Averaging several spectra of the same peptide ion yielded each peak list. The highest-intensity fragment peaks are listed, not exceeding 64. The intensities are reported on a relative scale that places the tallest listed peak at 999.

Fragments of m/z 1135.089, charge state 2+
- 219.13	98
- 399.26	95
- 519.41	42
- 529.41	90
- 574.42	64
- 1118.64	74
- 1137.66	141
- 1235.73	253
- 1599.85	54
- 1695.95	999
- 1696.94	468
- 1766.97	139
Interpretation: ELLFAPYEAVQTSSSLAISSR, probability 0.60
Identified fragments:
- 219.13	98 "?"
- 399.26	95 "?"
- 519.41	42 "?"
- 529.41	90 "?"
- 574.42	64 "b5"
- 1118.64	74 "y11-H2O"
- 1137.66	141 "?"
- 1235.73	253 "y12"
- 1599.85	54 "?"
- 1695.95	999 "y16"
- 1696.94	468 "y16 M+1"
- 1766.97	139 "y17"

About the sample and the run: organism=Zea mays. Dissociation method: HCD. MS2 resolution: low (0.5 m/z tolerance).